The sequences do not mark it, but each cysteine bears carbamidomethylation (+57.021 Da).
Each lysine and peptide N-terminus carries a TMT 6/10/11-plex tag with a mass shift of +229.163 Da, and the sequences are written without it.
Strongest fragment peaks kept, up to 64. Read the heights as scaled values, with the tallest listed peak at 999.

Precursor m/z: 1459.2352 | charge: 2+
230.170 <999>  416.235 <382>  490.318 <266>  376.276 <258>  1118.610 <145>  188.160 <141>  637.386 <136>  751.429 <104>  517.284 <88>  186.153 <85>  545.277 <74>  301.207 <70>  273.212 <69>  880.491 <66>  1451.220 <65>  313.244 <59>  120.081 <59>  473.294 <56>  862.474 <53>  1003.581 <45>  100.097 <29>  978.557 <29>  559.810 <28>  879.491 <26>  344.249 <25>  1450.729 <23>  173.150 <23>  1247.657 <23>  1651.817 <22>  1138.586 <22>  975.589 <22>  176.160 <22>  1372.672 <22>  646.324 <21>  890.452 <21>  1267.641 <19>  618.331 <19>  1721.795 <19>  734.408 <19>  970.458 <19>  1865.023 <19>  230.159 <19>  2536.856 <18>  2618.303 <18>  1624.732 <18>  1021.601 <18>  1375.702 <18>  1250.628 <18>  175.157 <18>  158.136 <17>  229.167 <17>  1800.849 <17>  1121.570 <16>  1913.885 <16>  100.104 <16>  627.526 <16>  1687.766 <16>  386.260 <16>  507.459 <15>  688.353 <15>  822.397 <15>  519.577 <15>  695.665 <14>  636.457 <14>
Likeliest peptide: ADETKDEQFEQCVQNFNK
Posterior probability: 99%
Modifications: only the fixed ones
Monoisotopic mass: 2916.4532 Da
Error: +0.9 ppm
Explained intensity: 77%
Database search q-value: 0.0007
Source protein: Myc box-dependent-interacting protein 1 (Bin1, O08539)
Position in protein: 36-53
Protein's organism: Mus musculus
Observed mass: 2916.456 Da
Order not shown by the fragments: F9-E10
What each peak is:
230.170 <999>[intact tag]  416.235 <382>[b2]  490.318 <266>[y2]  376.276 <258>[y1]  1118.610 <145>[b6]  188.160 <141>[none]  637.386 <136>[y3]  751.429 <104>[y4]  517.284 <88>[a3]  186.153 <85>[none]  545.277 <74>[b3]  301.207 <70>[b1]  273.212 <69>[a1]  880.491 <66>[none]  1451.220 <65>[p-NH3^2+i]  313.244 <59>[none]  120.081 <59>[immonium F]  473.294 <56>[y2-NH3]  862.474 <53>[none]  1003.581 <45>[b5]  100.097 <29>[none]  978.557 <29>[y6]  559.810 <28>[none]  879.491 <26>[y5]  344.249 <25>[none]  1450.729 <23>[p-NH3^2]  173.150 <23>[none]  1247.657 <23>[b7]  1651.817 <22>[b10]  1138.586 <22>[y7]  975.589 <22>[a5]  176.160 <22>[none]  1372.672 <22>[none]  646.324 <21>[b4]  890.452 <21>[b11^2]  1267.641 <19>[none]  618.331 <19>[a4]  1721.795 <19>[none]  734.408 <19>[y4-NH3]  970.458 <19>[b12^2]  1865.023 <19>[none]  230.159 <19>[none]  2536.856 <18>[none]  2618.303 <18>[none]  1624.732 <18>[none]  1021.601 <18>[none]  1375.702 <18>[b8]  1250.628 <18>[none]  175.157 <18>[none]  158.136 <17>[none]  229.167 <17>[none]  1800.849 <17>[none]  1121.570 <16>[y7-NH3]  1913.885 <16>[none]  100.104 <16>[none]  627.526 <16>[none]  1687.766 <16>[none]  386.260 <16>[none]  507.459 <15>[none]  688.353 <15>[none]  822.397 <15>[none]  519.577 <15>[none]  695.665 <14>[none]  636.457 <14>[none]

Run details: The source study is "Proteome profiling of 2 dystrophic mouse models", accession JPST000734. The sample derives from Mus musculus. Sample conditions: strain: C57BL/6 background; material: tibialis anterior muscle; health: mixed: healthy and Duchenne muscular dystrophy models; time: 16 weeks of age; multiplexed genotypes: wild type, mdx, mdx52 (3 mice each); fraction: IEF fraction 28. The protease used was trypsin. The peptide ions were fragmented by HCD; the mass spectrometer was Q Exactive.